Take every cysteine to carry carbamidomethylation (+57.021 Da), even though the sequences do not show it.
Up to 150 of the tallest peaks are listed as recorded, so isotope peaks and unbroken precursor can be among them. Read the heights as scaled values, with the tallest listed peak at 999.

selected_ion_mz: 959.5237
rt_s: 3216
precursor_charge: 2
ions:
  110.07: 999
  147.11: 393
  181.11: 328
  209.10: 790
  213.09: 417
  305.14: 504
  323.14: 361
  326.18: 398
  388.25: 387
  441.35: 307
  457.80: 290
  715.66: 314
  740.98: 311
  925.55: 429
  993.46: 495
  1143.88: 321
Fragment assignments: 147.11 (y1 +K), 388.25 (y4 +AAV), 925.55 (y9), 209.10 (b2 +HA), 323.14 (b3 +N), 993.46 (b10), 305.14 (b3-H2O), 181.11 (a2), 213.09 (int(DP)), 110.07 (imm H)
Suggested sequence: HANLGSGQIDPDLLVAAVK (0.90)
Calculated monoisotopic mass: 1917.0320 Da
Precursor mass error: +0.5 ppm
Explained intensity: 72%
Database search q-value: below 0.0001
Species: Mycobacterium tuberculosis
Order taken from the database: H1-A2, L4-D10, P11-V15, A16-V18

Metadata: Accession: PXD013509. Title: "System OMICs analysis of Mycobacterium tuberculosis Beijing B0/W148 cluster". The sample was taken from Mycobacterium tuberculosis. Recorded for this sample: material: cells; medium: Middlebrook 7H9 with OADC; extract: whole-cell lysate, in-gel trypsin digest. Digestion: trypsin. What were the spectra measured on? Q Exactive.